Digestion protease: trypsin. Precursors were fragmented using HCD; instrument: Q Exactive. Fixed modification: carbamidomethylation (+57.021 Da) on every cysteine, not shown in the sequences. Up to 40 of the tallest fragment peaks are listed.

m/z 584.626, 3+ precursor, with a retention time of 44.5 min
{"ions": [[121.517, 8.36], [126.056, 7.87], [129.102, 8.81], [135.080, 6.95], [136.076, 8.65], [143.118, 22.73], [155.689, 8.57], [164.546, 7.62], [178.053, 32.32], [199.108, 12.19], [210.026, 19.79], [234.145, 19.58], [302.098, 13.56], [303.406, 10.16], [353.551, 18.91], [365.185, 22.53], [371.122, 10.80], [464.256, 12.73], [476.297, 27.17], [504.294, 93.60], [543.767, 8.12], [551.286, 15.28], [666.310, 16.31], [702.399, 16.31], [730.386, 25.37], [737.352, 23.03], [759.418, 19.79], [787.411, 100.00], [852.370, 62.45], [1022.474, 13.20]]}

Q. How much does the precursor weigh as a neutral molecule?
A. 1750.856 Da [(m/z − 1.00728) × 3].

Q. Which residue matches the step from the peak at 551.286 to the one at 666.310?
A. Peak-to-peak difference 115.024; matches aspartate (D), residue mass 115.027.

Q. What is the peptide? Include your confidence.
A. RYALPEGIDADSVMSK (99%)

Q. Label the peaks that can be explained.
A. [(787.411, "b7"), (504.294, "b4"), (852.370, "y8"), (476.297, "a4"), (730.386, "b6"), (737.352, "y7"), (365.185, "y3"), (759.418, "a7"), (234.145, "y2"), (666.310, "y6"), (702.399, "a6"), (551.286, "y5"), (302.098, "internal DAD"), (1022.474, "y10"), (464.256, "y4"), (129.102, "y1-H2O"), (136.076, "imm(Y)")]

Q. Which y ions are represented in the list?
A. y2, y3, y4, y5, y6, y7, y8 and y10.

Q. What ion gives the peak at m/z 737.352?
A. m/z 737.352 represents y7, namely the last 7 residues (ADSVMSK), charge 1+.

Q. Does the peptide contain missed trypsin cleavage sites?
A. 1 missed, following R1.